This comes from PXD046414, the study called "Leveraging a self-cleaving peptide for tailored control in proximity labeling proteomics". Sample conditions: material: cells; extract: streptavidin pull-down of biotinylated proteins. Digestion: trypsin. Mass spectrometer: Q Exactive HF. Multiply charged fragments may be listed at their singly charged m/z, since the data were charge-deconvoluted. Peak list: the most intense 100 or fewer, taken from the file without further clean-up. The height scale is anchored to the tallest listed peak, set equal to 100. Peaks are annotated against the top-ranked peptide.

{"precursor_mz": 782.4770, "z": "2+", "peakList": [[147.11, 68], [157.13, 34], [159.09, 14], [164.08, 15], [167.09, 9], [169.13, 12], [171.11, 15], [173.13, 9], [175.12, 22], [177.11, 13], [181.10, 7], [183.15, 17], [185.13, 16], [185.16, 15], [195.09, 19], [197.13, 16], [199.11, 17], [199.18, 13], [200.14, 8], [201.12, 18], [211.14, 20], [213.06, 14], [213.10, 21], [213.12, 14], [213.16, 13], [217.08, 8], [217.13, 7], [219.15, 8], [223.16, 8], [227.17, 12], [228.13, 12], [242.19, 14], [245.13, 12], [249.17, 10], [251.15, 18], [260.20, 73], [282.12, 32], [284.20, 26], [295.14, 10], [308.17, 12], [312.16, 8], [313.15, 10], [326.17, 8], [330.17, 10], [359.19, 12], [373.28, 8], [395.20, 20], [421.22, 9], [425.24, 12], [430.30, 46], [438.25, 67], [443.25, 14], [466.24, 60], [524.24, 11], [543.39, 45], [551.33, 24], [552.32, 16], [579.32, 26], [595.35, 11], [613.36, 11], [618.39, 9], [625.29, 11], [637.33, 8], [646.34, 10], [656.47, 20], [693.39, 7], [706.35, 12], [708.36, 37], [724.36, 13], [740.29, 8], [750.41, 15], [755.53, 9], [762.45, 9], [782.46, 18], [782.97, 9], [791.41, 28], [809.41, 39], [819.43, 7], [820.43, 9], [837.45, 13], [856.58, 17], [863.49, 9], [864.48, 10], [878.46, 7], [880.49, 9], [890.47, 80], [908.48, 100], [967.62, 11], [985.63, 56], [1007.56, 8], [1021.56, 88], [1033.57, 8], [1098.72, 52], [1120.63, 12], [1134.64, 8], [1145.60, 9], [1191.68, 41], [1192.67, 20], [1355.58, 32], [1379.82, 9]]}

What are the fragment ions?
  147.11 y1
  260.20 y2
  373.28 y3
  430.30 y4
  543.39 y5
  656.47 y6
  755.53 y7
  856.58 y8
  985.63 y9
  1098.72 y10
  618.39 y11^2
  1379.82 y13
  185.13 b2
  466.24 b5
  579.32 b6
  708.36 b7
  809.41 b8
  908.48 b9
  1021.56 b10
  1134.64 b11
  1191.68 b12
  242.19 y2-H2O
  967.62 y9-H2O
  791.41 b8-H2O
  890.47 b9-H2O
  157.13 a2
  438.25 a5
  551.33 a6
  880.49 a9
  167.09 internal GH-CO
  171.11 internal LG
  173.13 internal LS-CO
  185.16 internal VI-CO
  195.09 internal GH
  199.18 internal IL-CO
  201.12 internal LS
  213.16 internal VI
  223.16 internal HL-CO
  227.17 internal IL
  251.15 internal HL
  282.12 internal SGH
  284.20 internal ILG
  308.17 internal GHL
  312.16 internal ETV-H2O
  330.17 internal ETV
  395.20 internal LSGH
  443.25 internal LETV

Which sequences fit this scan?
- ALSGHLETVILGLLK [firm, 99%]

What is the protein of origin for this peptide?
Annexin A2 (ANXA2, P07355), residues 90 to 104 (other genes whose proteins hold it: 1).

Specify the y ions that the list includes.
y1, y2, y3, y4, y5, y6, y7, y8, y9, y10, y11 and y13.